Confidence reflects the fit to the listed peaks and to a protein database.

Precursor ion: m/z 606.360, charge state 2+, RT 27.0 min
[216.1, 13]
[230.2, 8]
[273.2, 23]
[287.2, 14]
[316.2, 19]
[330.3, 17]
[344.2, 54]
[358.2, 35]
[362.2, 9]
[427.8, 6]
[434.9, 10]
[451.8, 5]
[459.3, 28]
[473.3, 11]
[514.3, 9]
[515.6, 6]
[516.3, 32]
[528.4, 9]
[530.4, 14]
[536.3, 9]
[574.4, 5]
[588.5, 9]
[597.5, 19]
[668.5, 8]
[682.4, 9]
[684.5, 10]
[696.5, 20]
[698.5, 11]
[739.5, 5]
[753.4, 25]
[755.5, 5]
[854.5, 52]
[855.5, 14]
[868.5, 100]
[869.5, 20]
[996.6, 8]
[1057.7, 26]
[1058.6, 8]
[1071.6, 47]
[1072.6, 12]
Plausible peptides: {"(+229.16)-GGPGSPGPK(+229.16)": 0.65, "(+229.16)-NPGPSPGK(+229.16)": 0.25}
Precursor neutral mass: 1210.705 Da
Interpreted peaks under the best match:
287.2 → b1+
316.2 → a2+
344.2 → b2+
434.9 → y7++
473.3 → y2+
530.4 → y3+
597.5 → prec-H2O++
682.4 → b6+
696.5 → y5-H2O+
739.5 → b7+
753.4 → y6-H2O+
868.5 → y7+
869.5 → y7+ iso1

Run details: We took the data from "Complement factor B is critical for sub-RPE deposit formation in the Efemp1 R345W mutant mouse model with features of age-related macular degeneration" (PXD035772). Sample organism: Mus musculus. For digestion, trypsin was used. The instrument was Orbitrap Fusion Lumos, and the fragmentation method was CID. Fragment tolerance: 0.5 m/z.